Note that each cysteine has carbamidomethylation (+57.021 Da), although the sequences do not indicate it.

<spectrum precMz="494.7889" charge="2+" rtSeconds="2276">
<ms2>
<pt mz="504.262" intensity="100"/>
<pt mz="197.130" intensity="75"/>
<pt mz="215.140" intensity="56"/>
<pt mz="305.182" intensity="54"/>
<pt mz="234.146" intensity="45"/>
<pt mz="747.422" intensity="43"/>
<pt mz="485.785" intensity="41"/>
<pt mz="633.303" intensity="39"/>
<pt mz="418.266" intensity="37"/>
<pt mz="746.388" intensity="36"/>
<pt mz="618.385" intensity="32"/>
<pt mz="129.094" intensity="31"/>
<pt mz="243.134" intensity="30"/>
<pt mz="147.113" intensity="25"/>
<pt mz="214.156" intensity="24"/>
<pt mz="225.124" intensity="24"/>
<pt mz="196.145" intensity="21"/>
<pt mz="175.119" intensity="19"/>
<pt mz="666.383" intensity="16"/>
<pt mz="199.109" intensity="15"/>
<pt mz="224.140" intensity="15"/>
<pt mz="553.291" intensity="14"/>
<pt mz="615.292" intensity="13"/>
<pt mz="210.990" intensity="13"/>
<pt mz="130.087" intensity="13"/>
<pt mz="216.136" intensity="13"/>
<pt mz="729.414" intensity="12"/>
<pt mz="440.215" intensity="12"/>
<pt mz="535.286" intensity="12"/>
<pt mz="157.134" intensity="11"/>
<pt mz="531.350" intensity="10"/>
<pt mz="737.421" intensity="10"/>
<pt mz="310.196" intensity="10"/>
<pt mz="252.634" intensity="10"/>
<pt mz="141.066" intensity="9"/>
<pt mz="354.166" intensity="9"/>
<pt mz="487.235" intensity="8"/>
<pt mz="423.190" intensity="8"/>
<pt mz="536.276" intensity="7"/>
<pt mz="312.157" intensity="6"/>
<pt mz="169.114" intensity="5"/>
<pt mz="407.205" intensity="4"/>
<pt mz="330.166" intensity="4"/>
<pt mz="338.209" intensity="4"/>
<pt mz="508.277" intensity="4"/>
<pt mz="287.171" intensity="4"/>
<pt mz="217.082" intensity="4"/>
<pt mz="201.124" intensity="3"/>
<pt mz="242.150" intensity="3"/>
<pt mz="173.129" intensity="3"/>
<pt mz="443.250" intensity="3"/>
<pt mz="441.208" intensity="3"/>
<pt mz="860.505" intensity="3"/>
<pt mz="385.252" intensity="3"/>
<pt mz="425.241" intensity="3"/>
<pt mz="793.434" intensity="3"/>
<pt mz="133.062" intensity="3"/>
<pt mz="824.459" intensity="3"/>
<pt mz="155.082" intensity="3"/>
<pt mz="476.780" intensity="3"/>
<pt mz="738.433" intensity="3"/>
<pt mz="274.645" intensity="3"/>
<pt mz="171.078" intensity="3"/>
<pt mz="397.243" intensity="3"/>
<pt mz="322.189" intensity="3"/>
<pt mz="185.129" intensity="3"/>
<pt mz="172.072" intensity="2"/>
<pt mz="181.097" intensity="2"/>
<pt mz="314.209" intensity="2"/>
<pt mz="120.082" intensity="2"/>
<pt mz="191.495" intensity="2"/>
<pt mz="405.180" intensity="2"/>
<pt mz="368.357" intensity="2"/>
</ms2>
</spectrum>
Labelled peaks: {"147.11": "y1", "234.15": "y2", "305.18": "y3", "418.27": "y4", "531.35": "y5", "618.39": "y6", "747.42": "y7", "860.51": "y8", "242.15": "b2", "130.09": "y1-NH3", "216.14": "y2-H2O", "287.17": "y3-H2O", "201.12": "y4-NH3²⁺", "729.41": "y7-H2O", "224.14": "b2-H2O", "225.12": "b2-NH3", "354.17": "b3-NH3", "440.22": "b4-H2O", "553.29": "b5-H2O", "666.38": "b6-H2O", "737.42": "b7-H2O", "824.46": "b8-H2O", "214.16": "a2", "485.79": "precursor-H2O²⁺", "157.13": "internal-IA-CO", "185.13": "internal-IA", "215.14": "internal-LE-CO", "217.08": "internal-ES", "243.13": "internal-LE", "312.16": "internal-LES-H2O", "314.21": "internal-SII", "330.17": "internal-LES", "443.25": "internal-LESI"}
ID: QLESIIASK (confidence 0.99)
Modified residues: none | Formula: C43H77N11O15 | Monoisotopic mass: 987.5601 Da | Precursor error: +3.2 ppm | Intensity explained: 54% | Cleavages seen: 8 of 8 | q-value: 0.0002 | Protein's organism: Brucella abortus | Measured neutral mass: 987.563 Da | Order taken from the database: none

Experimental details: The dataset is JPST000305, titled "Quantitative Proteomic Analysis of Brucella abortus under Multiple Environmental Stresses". The sample was obtained from Brucella abortus. Recorded for this sample: strain: 104-M; material: cells. Digestion protease: trypsin. For these measurements the instrument was Q Exactive.